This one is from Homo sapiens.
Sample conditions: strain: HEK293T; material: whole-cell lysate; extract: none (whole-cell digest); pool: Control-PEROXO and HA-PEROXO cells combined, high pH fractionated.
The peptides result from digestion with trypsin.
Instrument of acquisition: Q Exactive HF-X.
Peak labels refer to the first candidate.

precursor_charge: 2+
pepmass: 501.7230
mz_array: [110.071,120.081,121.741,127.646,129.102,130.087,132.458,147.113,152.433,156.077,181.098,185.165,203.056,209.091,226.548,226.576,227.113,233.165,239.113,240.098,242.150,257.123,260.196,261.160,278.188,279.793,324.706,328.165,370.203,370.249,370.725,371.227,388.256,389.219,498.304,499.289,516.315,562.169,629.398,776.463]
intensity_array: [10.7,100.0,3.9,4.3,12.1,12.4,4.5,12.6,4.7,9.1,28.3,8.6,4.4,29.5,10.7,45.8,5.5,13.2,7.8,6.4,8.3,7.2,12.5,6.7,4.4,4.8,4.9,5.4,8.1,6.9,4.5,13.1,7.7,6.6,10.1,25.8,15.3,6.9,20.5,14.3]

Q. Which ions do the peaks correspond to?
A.
147.113: y1
260.196: y2
388.256: y4
516.315: y5
209.091: b2
129.102: y1-H2O
130.087: y1-NH3
371.227: y4-NH3
499.289: y5-NH3
181.098: a2
242.150: AGL internal
257.123: QAG internal

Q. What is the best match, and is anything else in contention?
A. [Gln->pyro-Glu]-QPC[Methylthio]EQAGLK
P(correct): 99%
Other candidates: none